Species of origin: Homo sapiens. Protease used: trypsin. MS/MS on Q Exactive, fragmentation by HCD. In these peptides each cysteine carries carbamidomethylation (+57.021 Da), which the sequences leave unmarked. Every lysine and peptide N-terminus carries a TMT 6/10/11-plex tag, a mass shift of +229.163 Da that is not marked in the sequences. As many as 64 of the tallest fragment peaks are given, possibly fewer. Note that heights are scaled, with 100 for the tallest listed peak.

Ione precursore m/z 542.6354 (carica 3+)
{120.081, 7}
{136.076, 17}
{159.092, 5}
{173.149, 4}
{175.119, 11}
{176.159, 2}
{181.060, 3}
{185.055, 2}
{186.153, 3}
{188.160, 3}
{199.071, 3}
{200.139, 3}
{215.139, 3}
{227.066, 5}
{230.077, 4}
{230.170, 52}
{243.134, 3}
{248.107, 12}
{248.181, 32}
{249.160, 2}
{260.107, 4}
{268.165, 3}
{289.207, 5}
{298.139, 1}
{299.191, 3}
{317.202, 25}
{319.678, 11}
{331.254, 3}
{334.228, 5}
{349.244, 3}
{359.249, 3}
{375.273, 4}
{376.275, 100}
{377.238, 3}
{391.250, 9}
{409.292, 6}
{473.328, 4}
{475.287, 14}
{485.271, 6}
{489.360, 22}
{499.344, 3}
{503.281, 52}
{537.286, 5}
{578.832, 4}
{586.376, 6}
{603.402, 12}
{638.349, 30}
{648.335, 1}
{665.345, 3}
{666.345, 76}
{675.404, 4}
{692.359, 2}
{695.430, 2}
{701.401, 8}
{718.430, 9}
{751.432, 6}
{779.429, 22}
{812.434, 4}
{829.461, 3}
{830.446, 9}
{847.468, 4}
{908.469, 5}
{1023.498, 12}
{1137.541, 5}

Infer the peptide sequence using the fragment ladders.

For the precursor at m/z 542.6354 in charge state 3+, the neutral mass is 1624.884 Da.

y ions in order from the C-terminus, measured from water plus a proton (19.018):
y1 376.275: +357.257 = K(+229.16)
y2 489.360: +113.085 = L/I
y3 603.402: +114.042 = N
y4 718.430: +115.028 = D
y5 847.468: +129.038 = E
Remaining mass between the last y ion and MH+: 778.42 = a gap (residues unknown)

b series, N-terminal residue first, counted from a proton (1.007):
b1 317.202: +316.195 = S with the terminal +229.16
b2 503.281: +186.079 = W
b3 666.345: +163.064 = Y
b4 779.429: +113.084 = L/I
b5 908.469: +129.040 = E
b6 1023.498: +115.029 = D
b7 1137.541: +114.043 = N
How far from the last b ion to MH+ minus water? 470.34 = a gap that may be K(+229.16) + L/I (this step gives no order)

It matches SWYLEDNIK, which is 1624.887 Da by calculation. Caveat: nothing in these steps tells L from I.

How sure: very high, 99%
Peak assignments: 376.275 y(1), 489.360 y(2), 603.402 y(3), 718.430 y(4), 847.468 y(5), 317.202 b(1), 503.281 b(2), 666.345 b(3), 779.429 b(4), 908.469 b(5), 1023.498 b(6), 1137.541 b(7), 359.249 y(1)-NH3, 586.376 y(3)-NH3, 701.401 y(4)-NH3, 829.461 y(5)-H2O, 830.446 y(5)-NH3, 485.271 b(2)-H2O, 648.335 b(3)-H2O, 289.207 a(1), 475.287 a(2), 638.349 a(3), 751.432 a(4), 215.139 internal-LE-CO, 230.077 internal-DN, 243.134 internal-LE, 136.076 imm. Y, 159.092 imm. W, 230.170 intact tag